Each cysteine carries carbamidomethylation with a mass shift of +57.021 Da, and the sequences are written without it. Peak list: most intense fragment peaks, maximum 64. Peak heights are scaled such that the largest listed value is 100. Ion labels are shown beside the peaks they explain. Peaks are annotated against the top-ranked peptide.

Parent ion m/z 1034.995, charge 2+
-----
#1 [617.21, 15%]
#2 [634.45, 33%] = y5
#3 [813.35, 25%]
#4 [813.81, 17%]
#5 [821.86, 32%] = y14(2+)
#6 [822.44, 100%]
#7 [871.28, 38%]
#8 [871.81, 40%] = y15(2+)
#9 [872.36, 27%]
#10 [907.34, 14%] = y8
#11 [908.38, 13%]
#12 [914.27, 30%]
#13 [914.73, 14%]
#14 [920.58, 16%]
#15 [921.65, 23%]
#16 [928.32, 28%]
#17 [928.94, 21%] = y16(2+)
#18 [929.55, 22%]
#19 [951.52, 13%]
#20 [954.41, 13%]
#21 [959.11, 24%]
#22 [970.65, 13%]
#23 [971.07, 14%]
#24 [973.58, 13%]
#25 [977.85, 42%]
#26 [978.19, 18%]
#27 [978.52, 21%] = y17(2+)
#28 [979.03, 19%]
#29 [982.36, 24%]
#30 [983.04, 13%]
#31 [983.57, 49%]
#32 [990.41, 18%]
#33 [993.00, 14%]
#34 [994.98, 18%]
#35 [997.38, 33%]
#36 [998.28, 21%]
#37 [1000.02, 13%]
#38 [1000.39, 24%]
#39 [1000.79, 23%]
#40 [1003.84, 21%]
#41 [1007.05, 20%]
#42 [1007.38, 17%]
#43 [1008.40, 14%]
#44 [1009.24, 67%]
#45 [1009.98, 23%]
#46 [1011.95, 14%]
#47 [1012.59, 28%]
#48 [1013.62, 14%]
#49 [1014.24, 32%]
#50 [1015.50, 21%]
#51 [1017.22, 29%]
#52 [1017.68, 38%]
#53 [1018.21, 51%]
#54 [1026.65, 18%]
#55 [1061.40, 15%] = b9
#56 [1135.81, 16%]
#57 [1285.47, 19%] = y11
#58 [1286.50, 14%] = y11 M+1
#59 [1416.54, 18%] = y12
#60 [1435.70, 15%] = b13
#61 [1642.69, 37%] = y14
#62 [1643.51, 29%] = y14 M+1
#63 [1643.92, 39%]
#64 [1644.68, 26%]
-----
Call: LVDVPEMNYTSADQPHPR
ID confidence: 99%
Mods: none
Formula: C89H137N25O30S
Intensity explained: 19%
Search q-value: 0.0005
Measured neutral mass: 2067.975 Da

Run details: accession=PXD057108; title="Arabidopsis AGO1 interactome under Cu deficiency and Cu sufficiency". Sample origin: Arabidopsis thaliana. The peptides come from proteins digested with trypsin. The instrument in this experiment was Orbitrap Fusion; ions were fragmented by CID. Fragment masses are of low resolution, good to about 0.5 m/z.